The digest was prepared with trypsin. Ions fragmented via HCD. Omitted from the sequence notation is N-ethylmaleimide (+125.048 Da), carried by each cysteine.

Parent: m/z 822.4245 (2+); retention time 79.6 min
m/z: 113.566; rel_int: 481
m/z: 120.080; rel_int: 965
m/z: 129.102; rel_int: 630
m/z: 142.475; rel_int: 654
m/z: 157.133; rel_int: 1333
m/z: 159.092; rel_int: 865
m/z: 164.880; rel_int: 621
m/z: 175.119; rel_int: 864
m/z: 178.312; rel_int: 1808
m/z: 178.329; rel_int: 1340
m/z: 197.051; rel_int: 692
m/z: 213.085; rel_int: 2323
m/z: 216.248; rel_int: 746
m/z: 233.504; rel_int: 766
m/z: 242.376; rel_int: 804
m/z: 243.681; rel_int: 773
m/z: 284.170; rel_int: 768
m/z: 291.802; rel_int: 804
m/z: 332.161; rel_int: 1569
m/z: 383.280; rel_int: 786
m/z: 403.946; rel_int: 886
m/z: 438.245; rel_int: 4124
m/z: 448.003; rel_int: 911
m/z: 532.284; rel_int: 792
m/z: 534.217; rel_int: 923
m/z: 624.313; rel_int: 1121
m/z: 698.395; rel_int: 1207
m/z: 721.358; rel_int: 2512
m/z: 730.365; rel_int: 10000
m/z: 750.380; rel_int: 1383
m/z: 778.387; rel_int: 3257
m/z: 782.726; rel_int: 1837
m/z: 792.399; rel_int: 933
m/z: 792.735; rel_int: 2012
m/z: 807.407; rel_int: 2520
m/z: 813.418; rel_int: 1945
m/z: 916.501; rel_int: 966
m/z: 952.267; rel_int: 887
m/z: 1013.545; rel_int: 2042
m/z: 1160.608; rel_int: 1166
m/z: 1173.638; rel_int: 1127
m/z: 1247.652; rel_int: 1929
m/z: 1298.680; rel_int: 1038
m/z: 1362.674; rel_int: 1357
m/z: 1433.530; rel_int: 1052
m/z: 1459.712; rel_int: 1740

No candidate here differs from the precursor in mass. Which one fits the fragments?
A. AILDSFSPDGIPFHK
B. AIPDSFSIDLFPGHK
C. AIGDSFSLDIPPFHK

B (AIPDSFSIDLFPGHK). Number of matched b and y ions: 5 for A, 11 for B and 3 for C.

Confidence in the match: 0.99
Assigned peaks: 284.170 is y2 | 438.245 is y4 | 698.395 is y6 | 813.418 is y7 | 1013.545 is y9 | 1160.608 is y10 | 1247.652 is y11 | 624.313 is y11++ | 1362.674 is y12 | 1459.712 is y13 | 730.365 is y13++ | 129.102 is y1-H2O | 721.358 is y13-H2O++ | 778.387 is y14-NH3++ | 157.133 is a2 | 213.085 is internal PD | 534.217 is internal PDSFS | 120.080 is imm(F)